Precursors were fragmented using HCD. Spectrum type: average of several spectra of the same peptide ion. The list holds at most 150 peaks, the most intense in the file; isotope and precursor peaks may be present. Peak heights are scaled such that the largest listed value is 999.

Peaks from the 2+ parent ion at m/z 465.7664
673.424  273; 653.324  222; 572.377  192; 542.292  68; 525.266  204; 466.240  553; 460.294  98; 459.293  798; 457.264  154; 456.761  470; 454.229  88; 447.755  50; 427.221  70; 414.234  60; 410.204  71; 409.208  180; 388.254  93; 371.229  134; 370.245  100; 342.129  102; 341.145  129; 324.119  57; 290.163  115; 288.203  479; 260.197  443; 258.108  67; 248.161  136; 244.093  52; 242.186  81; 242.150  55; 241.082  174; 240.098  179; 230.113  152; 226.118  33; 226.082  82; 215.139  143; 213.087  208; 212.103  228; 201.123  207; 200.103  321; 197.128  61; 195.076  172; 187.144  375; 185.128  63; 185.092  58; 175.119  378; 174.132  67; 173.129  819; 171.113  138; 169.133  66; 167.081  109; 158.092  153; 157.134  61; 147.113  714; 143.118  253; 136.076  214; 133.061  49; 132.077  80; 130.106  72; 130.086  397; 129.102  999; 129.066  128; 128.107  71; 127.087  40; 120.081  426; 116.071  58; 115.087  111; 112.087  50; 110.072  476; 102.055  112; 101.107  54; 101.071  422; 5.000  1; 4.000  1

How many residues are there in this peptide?
8 residues in total.

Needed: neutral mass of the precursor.
Result 929.518 Da; calc: (m/z − 1.00728) × 2.

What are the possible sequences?
#1 QETIAQLK 0.99

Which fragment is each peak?
m/z 101.071: a1+
m/z 101.107: immonium K
m/z 102.055: immonium E
m/z 129.102: y1-H2O+
m/z 130.086: y1-NH3+
m/z 130.106: y1-H2O+ isotope
m/z 147.113: y1+
m/z 230.113: a2+
m/z 240.098: b2-H2O+
m/z 241.082: b2-NH3+
m/z 242.186: y2-H2O+
m/z 258.108: b2+
m/z 260.197: y2+
m/z 341.145: b3-H2O+
m/z 342.129: b3-NH3+
m/z 370.245: y3-H2O+
m/z 371.229: y3-NH3+
m/z 388.254: y3+
m/z 414.234: int TIAQ
m/z 454.229: b4-H2O+
m/z 456.761: p-H2O++
m/z 457.264: p-H2O++ isotope
m/z 459.293: y4+
m/z 460.294: y4+ isotope
m/z 525.266: b5-H2O+
m/z 572.377: y5+
m/z 653.324: b6-H2O+
m/z 673.424: y6+

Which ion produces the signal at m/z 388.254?
The ion observed at m/z 388.254 is y3+. It represents the last 3 residues (QLK), charge 1+.

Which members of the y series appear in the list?
y1, y2, y3, y4, y5 and y6.

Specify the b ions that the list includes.
b2.